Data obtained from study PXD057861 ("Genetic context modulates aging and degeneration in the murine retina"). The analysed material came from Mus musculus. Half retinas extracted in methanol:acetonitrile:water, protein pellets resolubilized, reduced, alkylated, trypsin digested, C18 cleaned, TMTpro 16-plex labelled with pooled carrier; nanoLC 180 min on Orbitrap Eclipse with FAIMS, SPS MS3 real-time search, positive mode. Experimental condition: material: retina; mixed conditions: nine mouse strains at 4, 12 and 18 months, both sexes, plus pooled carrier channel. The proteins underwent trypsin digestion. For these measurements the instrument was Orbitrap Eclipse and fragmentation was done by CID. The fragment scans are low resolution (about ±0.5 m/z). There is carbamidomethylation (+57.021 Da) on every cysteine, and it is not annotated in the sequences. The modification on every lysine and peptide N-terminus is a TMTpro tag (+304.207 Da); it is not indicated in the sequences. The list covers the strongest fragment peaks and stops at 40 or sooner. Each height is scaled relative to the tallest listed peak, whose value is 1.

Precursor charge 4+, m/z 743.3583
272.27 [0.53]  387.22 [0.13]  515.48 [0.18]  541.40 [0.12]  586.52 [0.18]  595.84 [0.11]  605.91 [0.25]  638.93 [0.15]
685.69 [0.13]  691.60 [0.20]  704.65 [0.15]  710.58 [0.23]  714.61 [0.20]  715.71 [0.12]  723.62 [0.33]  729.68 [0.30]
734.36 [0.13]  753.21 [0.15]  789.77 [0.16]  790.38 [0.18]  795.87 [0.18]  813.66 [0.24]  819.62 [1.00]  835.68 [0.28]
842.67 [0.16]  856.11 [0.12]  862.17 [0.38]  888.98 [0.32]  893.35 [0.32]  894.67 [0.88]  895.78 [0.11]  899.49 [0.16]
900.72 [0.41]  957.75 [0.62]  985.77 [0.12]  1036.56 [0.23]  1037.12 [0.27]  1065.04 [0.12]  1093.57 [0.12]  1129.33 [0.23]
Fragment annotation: 272.27: y2 | 387.22: y3 | 515.48: y4 | 586.52: y5 | 714.61: y6 | 835.68: b11++ | 842.67: y8 | 893.35: b12++ | 899.49: y9 | 957.75: b13++ | 1036.56: b15++ | 1093.57: b17++ | 1129.33: b18++
Possible sequences:
#1 ASGKEEGGCGQDEGTGGAQAQDPR (0.99)
Elemental formula: C106[13C]14H194N34[15N]4O47S
Monoisotopic mass: 2969.4030 Da
Share of listed intensity explained: 33%
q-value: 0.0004
Neutral mass: 2969.404 Da